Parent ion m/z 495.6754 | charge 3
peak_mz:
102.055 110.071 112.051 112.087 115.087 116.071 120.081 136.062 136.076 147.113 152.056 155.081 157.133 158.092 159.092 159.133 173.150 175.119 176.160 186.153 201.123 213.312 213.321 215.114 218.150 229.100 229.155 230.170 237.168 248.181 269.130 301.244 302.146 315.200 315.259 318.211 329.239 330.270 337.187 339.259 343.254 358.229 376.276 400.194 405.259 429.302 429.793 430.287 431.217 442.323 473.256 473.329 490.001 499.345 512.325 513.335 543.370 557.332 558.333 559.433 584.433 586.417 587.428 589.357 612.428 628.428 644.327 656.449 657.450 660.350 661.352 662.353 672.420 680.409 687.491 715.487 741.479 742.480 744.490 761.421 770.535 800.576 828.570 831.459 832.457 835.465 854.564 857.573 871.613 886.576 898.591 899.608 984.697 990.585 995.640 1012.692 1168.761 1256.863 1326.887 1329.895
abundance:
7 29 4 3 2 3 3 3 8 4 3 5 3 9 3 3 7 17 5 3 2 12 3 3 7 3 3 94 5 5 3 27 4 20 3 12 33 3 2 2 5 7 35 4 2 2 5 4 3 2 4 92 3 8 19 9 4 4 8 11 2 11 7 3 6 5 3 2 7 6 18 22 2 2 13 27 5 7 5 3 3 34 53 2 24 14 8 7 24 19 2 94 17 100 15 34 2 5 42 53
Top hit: (tmt)-K(tmt)QLAIPK(tmt) (confidence 99%)
Modified residues: a TMT 6/10/11-plex tag on the N-terminus, a TMT 6/10/11-plex tag on K1 and a TMT 6/10/11-plex tag on K7 | Chemical formula: C61[13C]12H128N13[15N]3O15 | Theoretical neutral mass: 1484.0059 Da | Error: -1.0 ppm | Intensity explained: 43% | Bonds covered: 6 of 6 | Species: Homo sapiens | Neutral mass: 1484.004 Da | Order not fixed by the main ion series: none
Explained peaks:
tag ion 230.170
y2++ 237.168
y1 376.276
y2 473.329
precursor-NH3+++ 490.001
a1 559.433
y3 586.417
b1 587.428
y4 657.450
a2 687.491
b2 715.487
y5 770.535
a3 800.576
b3 828.570
a4 871.613
y6 898.591
b4 899.608
a5 984.697
b5 1012.692

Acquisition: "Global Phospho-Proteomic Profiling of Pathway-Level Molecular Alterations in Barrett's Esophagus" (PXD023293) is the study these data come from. The sample analysed here came from Homo sapiens. The digestion used trypsin. These spectra were measured on Q Exactive HF-X. Peaks come from MaxQuant's processed lists, in which most multiply charged fragments are given as 1+.